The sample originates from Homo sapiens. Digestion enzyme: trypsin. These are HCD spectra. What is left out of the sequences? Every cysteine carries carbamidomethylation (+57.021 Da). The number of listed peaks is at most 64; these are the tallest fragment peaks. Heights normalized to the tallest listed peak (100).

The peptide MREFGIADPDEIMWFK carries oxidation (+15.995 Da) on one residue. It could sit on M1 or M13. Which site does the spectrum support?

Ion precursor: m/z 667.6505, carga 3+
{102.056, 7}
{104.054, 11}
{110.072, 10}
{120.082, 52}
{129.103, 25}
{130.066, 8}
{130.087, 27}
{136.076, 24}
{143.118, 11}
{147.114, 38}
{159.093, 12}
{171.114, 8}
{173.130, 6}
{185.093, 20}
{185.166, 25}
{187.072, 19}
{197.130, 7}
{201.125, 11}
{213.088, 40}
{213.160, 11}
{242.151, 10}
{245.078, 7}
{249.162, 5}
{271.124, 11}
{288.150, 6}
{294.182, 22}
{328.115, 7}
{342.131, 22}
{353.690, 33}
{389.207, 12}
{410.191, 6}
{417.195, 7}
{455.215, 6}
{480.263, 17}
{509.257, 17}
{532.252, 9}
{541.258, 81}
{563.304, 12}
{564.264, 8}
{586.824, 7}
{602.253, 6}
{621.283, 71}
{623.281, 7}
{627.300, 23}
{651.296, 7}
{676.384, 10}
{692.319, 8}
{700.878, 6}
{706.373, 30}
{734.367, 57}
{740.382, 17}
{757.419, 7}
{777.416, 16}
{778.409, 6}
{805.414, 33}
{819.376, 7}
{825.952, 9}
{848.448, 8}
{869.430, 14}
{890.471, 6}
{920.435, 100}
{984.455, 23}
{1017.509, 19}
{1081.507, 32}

The modified residue is M13: MREFGIADPDEIM(ox)WFK. Supporting ion data: y8++ at 541.258, b5 at 621.283 and b8 at 920.435. Fit: M13, not M1.

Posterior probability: 0.99
Fragment ions:
102.06 immonium E
104.05 immonium M
120.08 immonium F
129.10 y1-H2O
130.09 y1-NH3
143.12 internal GI-CO
147.11 y1
159.09 immonium W
171.11 internal GI
185.09 internal DP-CO
187.07 internal AD
213.09 internal DP
242.15 internal GIA
245.08 internal DE
271.12 b2-NH3
288.15 b2
294.18 y2
328.12 internal DPD
342.13 internal PDE
417.20 b3
455.22 internal PDEI
480.26 y3
509.26 y8-CH4SO++
532.25 y8-H2O++
541.26 y8++
563.30 y4-CH4SO
564.26 b4
602.25 internal PDEIM(ox)
621.28 b5
627.30 y4
676.38 y5-CH4SO
706.37 a6
734.37 b6
740.38 y5
777.42 a7
805.41 b7
869.43 y6
920.44 b8
984.46 y7
1017.51 y8-CH4SO
1081.51 y8